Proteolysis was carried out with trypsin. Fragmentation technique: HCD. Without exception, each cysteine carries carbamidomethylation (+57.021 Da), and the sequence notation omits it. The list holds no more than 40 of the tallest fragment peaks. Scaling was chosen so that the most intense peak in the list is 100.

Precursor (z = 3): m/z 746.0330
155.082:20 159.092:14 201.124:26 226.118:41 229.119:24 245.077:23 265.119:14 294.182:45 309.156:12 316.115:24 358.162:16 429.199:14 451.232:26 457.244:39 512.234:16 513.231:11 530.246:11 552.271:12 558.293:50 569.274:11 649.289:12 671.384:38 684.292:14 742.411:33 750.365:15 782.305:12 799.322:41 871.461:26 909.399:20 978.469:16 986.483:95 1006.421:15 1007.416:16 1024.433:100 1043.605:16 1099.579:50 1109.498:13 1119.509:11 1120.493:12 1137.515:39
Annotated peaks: y2 +FK at 294.182, y3 +Y at 457.244, y4 +T at 558.293, y5 +L at 671.384, y6 +A at 742.411, y7 +E at 871.461, y8 +D at 986.483, y9 +I at 1099.579, b2 +GP at 155.082, b3 +A at 226.118, b5 +PQ at 451.232, b6 +T at 552.271, b9 +NQD at 909.399, b10 +D at 1024.433, b11 +I at 1137.515, b7-NH3 at 649.289, b10-H2O at 1006.421, b10-NH3 at 1007.416, b11-H2O at 1119.509, b11-NH3 at 1120.493, DI-CO internal at 201.124, DI internal at 229.119, DE internal at 245.077, TY internal at 265.119, DEA internal at 316.115, IDE internal at 358.162, IDEA internal at 429.199, PQTNQD internal at 684.292
Ranking:
* GPAPQTNQDDIIDEALTYFK | near certain
Formula: C99H150N24O35 | Calculated mass: 2235.0695 Da | Precursor error: +3.4 ppm | Backbone bonds with an ion: 14 of 19 | Order not shown by the fragments: G1-P2, P4-Q5, N7-D9, F19-K20